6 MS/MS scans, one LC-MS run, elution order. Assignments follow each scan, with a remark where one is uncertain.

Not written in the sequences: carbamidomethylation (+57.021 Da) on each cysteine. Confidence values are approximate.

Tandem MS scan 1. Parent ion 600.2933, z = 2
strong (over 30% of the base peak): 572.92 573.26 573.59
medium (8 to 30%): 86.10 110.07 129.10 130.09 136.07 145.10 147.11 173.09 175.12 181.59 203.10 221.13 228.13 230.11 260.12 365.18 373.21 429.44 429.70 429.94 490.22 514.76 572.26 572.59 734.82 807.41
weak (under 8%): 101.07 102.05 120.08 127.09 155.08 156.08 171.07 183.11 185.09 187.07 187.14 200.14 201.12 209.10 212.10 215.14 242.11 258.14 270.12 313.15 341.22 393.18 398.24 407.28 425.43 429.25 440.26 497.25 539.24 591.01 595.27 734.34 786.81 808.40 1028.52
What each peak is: 110.07 is immonium H, 807.41 is y7+, 136.07 is immonium Y, 145.10 is a2+, 173.09 is b2+, 86.10 is immonium L/I, 230.11 is b3+, 490.22 is b5+, 365.18 is a4+, 270.12 is y2+, 212.10 is b3-H2O+, 393.18 is b4+, 155.08 is b2-H2O+, 497.25 is y4+
Suggested sequence: TAGYPNVNIHN - likely, 75%; or another sequence or form - unlikely, 25%

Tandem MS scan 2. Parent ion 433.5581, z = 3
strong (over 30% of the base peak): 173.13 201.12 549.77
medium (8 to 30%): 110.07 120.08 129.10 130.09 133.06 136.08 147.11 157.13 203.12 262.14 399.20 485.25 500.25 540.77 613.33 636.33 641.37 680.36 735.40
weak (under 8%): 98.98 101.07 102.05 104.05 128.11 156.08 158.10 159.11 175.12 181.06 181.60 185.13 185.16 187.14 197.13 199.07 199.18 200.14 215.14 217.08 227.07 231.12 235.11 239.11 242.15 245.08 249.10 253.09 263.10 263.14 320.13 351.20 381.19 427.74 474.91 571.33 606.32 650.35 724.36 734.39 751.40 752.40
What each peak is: 173.13 is a2+, 549.77 is y9++, 201.12 is b2+, 110.07 is immonium H, 129.10 is y1-H2O+, 262.14 is y2+, 147.11 is y1+, 540.77 is y9-H2O++, 613.33 is y5+, 500.25 is y4+, 399.20 is y3+, 130.09 is y1-NH3+, 485.25 is y8++, 239.11 is int TH, 215.14 is int LT, 724.36 is y6-NH3+, 245.08 is int ED, 227.07 is int ED-H2O, 253.09 is int HN[Deamidated], 217.08 is int ED-CO, 427.74 is y7++, 242.15 is int LQ, 381.19 is y3-H2O+, 102.05 is immonium E, 187.14 is int LT-CO, 101.07 is immonium Q, 197.13 is int LT-H2O
Suggested sequence: SLEDLQLTHN[Deamidated]K - confident, 99%
Formula: C55H91N15O21
Monoisotopic mass: 1297.6514 Da
Matched intensity: 60%
Residues the ladder does not order: S1-L2, L5-Q6

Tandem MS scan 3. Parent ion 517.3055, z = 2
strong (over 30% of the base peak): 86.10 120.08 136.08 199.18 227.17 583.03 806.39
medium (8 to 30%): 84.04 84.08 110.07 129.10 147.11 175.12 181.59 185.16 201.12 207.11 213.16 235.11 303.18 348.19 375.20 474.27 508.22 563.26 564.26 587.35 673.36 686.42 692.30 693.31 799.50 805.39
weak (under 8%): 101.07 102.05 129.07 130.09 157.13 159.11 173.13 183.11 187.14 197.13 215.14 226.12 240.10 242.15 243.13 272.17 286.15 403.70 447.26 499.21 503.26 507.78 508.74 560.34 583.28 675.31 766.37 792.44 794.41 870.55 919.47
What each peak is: 86.10 is immonium L/I, 136.08 is immonium Y, 235.11 is b2+, 207.11 is a2+, 587.35 is y5+, 129.10 is y1-H2O+, 686.42 is y6+, 84.08 is immonium K-NH3, 147.11 is y1+, 799.50 is y7+, 375.20 is y3+, 474.27 is y4+, 348.19 is b3+, 130.09 is y1-NH3+, 447.26 is b4+, 560.34 is b5+
Suggested sequence: YALVLVNNK - confident, 99%
Formula: C48H80N12O13
Monoisotopic mass: 1032.5968 Da
Matched intensity: 38%
Termini: one end was not made by the enzyme
Residues the ladder does not order: Y1-A2

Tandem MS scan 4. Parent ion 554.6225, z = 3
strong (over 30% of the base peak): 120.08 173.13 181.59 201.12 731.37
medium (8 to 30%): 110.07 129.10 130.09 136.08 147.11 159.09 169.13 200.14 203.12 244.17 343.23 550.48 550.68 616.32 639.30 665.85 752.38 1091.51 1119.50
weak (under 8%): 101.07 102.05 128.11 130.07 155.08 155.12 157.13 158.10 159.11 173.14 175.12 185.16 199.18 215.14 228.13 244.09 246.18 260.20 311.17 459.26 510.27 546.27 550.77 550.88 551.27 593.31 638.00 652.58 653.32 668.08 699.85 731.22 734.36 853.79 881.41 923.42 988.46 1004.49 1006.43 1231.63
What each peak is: 731.37 is y13++, 173.13 is a2+, 201.12 is b2+, 129.10 is y1-H2O+, 147.11 is y1+, 343.23 is y3+, 665.85 is y12++, 130.09 is y1-NH3+, 616.32 is y11++, 200.14 is int NI-CO, 1231.63 is y11+, 923.42 is b8+, 228.13 is int NI, 246.18 is y2+, 102.05 is immonium E
Suggested sequence: TVMVNIENPEGIPVK, carrying a sodium ion in place of a proton (+21.982 Da) at an undetermined site - probable, 90%

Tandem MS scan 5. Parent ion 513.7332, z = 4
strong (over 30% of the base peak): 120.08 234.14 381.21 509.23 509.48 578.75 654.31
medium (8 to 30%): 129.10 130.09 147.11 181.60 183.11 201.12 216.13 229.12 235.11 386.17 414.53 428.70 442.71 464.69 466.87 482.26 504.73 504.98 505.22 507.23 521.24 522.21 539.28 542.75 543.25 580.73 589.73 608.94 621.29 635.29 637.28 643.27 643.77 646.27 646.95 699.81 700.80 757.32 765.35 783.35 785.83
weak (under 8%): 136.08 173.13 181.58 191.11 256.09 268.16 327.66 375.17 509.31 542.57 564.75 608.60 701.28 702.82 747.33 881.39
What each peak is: 509.48 is precursor-H2O++++ 13C, 509.23 is precursor-H2O++++, 120.08 is immonium F, 654.31 is y6+, 381.21 is y3+, 234.14 is y2+, 539.28 is y5+, 201.12 is a2+, 129.10 is y1-H2O+, 646.27 is y11++, 589.73 is y10++, 229.12 is b2+, 765.35 is y7-H2O+, 147.11 is y1+, 130.09 is y1-NH3+, 637.28 is y6-NH3+, 482.26 is y4+, 783.35 is y7+, 235.11 is int FS, 216.13 is y2-H2O+, 327.66 is y6++, 702.82 is y12++, 191.11 is y3++
Suggested sequence: LDFTGNLIEDIEDGTFSK and a calcium ion in place of two protons (+37.947 Da), position not fixed by the fragments - probable, 90%

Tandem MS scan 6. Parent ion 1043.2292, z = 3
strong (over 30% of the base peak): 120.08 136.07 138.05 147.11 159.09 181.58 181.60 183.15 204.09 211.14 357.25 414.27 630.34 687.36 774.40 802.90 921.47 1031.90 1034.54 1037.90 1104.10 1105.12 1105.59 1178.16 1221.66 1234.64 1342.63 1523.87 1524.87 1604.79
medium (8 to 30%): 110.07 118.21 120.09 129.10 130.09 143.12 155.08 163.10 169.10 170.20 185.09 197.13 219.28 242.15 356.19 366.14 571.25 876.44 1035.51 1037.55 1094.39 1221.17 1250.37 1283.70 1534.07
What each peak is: 921.47 is y9+, 414.27 is y4+, 802.90 is y15++, 120.08 is immonium F, 774.40 is y8+, 1604.79 is y15+, 1034.54 is y10+, 687.36 is y7+, 183.15 is int PI-CO, 1524.87 is b14+ 13C, 211.14 is int PI, 1105.59 is y11+, 147.11 is y1+, 1523.87 is b14+, 159.09 is immonium W, 630.34 is y6+, 357.25 is y3+, 1234.64 is y12+, 1104.10 is b20++, 571.25 is int PSWEA, 1221.17 is b22++, 876.44 is y16++, 185.09 is int PS, 1037.55 is precursor-NH3+++, 130.09 is y1-NH3+, 242.15 is b3+, 155.08 is int GP, 197.13 is int VP, 129.10 is y1-H2O+
Suggested sequence: AAVPIVNLKDELLFPSWEALFSGSEGPLK - probable, 90%
Formula: C147H227N33O42
Monoisotopic mass: 3126.6641 Da
Matched intensity: 62%
Residues the ladder does not order: A1-V3, P4-L13, P15-W17, S24-E25, P27-L28

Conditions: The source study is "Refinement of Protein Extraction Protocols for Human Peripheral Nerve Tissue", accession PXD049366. The sample was prepared from Homo sapiens. Tissue lysed in 8 M urea and/or RIPA buffer (Bioruptor or Bullet Blender), reduced with DTT, alkylated with IAA, ethanol precipitated, Lys-C/trypsin digested; nanoLC C18 on Orbitrap Eclipse, positive DDA, HCD. Recorded for this sample: material: sural nerve tissue, fresh frozen; extract: RIPA buffer then 8 M urea, Bullet Blender; dose: 4700 µg tissue. Proteins were subjected to digestion with trypsin. Run on Orbitrap Eclipse, fragmented with HCD.